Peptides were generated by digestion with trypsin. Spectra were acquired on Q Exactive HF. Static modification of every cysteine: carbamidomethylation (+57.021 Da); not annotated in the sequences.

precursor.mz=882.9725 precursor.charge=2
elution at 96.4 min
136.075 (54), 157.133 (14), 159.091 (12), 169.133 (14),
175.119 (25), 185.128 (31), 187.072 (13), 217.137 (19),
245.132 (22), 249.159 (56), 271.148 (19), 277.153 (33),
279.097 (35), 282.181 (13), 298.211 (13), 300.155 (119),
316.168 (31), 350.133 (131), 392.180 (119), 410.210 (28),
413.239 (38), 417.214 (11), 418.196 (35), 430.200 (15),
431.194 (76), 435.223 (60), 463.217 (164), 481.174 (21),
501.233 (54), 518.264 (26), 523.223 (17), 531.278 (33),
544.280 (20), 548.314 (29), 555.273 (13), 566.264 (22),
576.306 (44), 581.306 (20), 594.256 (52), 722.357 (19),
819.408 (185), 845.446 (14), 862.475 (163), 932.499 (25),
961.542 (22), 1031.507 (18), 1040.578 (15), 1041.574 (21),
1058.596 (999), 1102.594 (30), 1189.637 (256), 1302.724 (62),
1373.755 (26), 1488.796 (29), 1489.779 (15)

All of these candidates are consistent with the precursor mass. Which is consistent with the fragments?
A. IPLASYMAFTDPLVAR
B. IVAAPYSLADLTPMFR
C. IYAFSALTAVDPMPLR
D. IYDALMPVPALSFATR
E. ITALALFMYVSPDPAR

D, that is, IYDALMPVPALSFATR. How many b and y ions match? 1 for A, 1 for B, 3 for C, 14 for D and 1 for E.

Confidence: near certain
Interpreted peaks:
175.119  y1
581.306  y5
862.475  y8
961.542  y9
1058.596  y10
1189.637  y11
1302.724  y12
1373.755  y13
1488.796  y14
277.153  b2
392.180  b3
463.217  b4
576.306  b5
1489.779  b14
845.446  y8-NH3
1040.578  y10-H2O
1041.574  y10-NH3
249.159  a2
435.223  a4
157.133  internal AL-CO
185.128  internal AL
187.072  internal DA
217.137  internal LM-CO
245.132  internal LM
279.097  internal YD
282.181  internal PAL
300.155  internal DAL
316.168  internal ALM
350.133  internal YDA
431.194  internal DALM
136.075  immonium Y